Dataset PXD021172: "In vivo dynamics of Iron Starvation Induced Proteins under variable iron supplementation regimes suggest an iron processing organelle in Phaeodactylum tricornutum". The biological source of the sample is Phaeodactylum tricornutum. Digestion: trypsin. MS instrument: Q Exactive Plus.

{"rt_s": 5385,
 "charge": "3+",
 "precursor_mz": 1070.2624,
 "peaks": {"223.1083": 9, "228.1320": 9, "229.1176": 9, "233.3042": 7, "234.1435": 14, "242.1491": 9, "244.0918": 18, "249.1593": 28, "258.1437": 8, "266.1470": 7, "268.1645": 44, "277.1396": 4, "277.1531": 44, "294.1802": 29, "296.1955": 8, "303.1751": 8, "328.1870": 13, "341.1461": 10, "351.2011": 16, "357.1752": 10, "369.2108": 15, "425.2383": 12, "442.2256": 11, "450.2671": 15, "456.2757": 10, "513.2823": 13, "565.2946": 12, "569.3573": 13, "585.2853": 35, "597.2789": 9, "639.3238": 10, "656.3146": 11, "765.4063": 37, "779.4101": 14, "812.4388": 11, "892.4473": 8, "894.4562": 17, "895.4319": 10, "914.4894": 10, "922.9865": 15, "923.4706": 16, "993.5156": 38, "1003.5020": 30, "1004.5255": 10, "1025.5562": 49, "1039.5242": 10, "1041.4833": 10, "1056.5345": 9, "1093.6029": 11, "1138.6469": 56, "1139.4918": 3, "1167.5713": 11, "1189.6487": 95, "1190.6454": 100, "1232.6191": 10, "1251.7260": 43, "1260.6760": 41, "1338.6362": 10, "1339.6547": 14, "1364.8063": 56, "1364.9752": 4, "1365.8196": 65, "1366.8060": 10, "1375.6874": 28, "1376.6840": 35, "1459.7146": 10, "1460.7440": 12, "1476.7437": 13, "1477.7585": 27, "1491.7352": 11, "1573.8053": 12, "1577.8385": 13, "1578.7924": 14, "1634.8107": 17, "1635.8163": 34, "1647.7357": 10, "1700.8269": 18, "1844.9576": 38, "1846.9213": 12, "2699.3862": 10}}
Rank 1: KDLVLQDVNILLPLGTTDAPVVESIDGVFK
Assignment confidence: 0.99
Modifications: none | Monoisotopic mass: 3207.7642 Da | Cleavages seen: 18 of 29 | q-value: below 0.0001 | Protein match: Coatomer subunit delta (COPdelta, B7GAY9) | Position in protein: 400-429 | Protein's organism: Phaeodactylum tricornutum | Precursor neutral mass: 3207.765 Da
Assignments:
y23-NH3²⁺	1190.6454
y11	1189.6487
b12 13C	1365.8196
b10	1138.6469
b12	1364.8063
b9	1025.5562
internal-PLG	268.1645
y2-NH3	277.1531
b11	1251.7260
y12	1260.6760
y9	993.5156
y18	1844.9576
y7	765.4063
internal-PLGTTD	585.2853
y13 13C	1376.6840
y2	294.1802
y13	1375.6874
internal-QD	244.0918
y16	1634.8107
y8	894.4562
internal-PLGT	369.2108
y18²⁺	922.9865
y4	450.2671
b5	569.3573
b9²⁺	513.2823
internal-DLV	328.1870
y14	1476.7437
y5	565.2946
internal-PVVE	425.2383
b7	812.4388
internal-DVNI	442.2256
b4	456.2757
internal-LQD	357.1752
y14-NH3	1459.7146
internal-LQ	242.1491
internal-DL	229.1176
internal-NI	228.1320
internal-PVV	296.1955